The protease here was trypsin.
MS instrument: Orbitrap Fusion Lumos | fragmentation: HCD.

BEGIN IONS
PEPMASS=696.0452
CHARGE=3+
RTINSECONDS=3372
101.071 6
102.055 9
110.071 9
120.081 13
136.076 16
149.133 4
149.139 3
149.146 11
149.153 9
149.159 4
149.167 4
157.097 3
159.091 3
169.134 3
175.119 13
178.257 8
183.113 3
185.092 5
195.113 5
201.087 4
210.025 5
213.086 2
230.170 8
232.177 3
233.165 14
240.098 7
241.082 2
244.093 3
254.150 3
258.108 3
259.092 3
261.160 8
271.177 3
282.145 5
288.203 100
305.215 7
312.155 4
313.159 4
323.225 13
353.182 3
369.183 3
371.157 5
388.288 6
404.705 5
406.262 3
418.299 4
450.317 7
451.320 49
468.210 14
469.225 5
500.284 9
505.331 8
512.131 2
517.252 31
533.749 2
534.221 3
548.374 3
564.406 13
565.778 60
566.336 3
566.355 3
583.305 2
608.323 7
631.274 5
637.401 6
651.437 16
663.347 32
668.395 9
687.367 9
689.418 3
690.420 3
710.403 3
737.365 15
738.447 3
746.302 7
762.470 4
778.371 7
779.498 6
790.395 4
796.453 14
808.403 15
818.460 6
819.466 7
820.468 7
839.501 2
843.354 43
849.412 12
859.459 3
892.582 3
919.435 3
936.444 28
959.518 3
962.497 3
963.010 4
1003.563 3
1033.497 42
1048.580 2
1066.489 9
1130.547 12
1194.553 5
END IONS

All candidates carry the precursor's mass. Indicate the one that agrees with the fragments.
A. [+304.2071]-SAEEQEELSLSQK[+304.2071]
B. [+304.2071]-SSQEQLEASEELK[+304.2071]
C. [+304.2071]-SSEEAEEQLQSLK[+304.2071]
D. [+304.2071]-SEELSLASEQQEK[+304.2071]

The answer is C, [+304.2071]-SSEEAEEQLQSLK[+304.2071]. The matched b and y ions number 3 for A, 2 for B, 10 for C and 1 for D.

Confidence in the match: 99%
Fragment annotation:
451.320  y1
564.406  y2
651.437  y3
779.498  y4
892.582  y5
608.323  b3
737.365  b4
808.403  b5
1066.489  b7
1194.553  b8
762.470  y4-NH3
566.336  y7-H2O²⁺
790.395  b5-H2O
919.435  b6-H2O
101.071  imm(Q)
102.055  imm(E)
305.215  cleaved tag